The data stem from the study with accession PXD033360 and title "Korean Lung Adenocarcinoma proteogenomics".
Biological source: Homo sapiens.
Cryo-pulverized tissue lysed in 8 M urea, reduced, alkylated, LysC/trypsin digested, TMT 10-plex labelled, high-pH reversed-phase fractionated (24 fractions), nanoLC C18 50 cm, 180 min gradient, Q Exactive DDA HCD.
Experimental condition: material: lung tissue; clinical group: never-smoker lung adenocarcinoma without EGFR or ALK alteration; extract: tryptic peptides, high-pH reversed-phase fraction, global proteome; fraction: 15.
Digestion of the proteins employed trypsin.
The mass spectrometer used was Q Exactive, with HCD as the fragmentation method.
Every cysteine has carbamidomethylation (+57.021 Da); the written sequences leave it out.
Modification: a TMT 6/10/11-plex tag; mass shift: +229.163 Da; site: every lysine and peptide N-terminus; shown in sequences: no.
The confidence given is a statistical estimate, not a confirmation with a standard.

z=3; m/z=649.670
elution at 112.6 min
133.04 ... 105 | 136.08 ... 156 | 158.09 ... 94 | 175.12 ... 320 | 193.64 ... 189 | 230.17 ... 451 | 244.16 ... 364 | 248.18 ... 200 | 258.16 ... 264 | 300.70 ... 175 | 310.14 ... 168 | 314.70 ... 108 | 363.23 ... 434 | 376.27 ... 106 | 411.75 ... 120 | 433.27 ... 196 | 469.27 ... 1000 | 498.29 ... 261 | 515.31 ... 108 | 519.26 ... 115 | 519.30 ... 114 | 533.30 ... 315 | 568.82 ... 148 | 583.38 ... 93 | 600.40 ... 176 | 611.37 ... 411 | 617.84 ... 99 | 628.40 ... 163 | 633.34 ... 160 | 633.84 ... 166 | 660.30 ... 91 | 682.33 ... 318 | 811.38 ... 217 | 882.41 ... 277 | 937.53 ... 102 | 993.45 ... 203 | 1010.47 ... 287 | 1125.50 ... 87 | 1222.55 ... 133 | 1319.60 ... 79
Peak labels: 175.12 y1+, 519.26 y4+, 682.33 y5+, 811.38 y6+, 882.41 y7+, 1010.47 y8+, 1125.50 y9+, 1222.55 y10+, 1319.60 y11+, 660.30 y11++, 193.64 b1++, 515.31 b2+, 258.16 b2++, 628.40 b3+, 314.70 b3++, 363.23 b4++, 411.75 b5++, 937.53 b6+, 469.27 b6++, 533.30 b7++, 568.82 b8++, 633.34 b9++, 158.09 y1-NH3+, 993.45 y8-NH3+, 498.29 b2-NH3+, 611.37 b3-NH3+, 600.40 a3+, 310.14 int(PPD), 133.04 imm(C(cam)), 136.08 imm(Y), 230.17 whole tag, 633.84 b9++ M+1
Suggested sequence: RELPPDQAEYCIAR
Confidence: 99%
Other candidates: nothing close
Elemental formula: C81[13C]4H136N23[15N]O26S | Monoisotopic mass: 1945.9883 Da | Explained intensity: 84% | Bond coverage: 11 of 13 | Neutral mass: 1945.988 Da | Order not fixed by the main ion series: C11-A13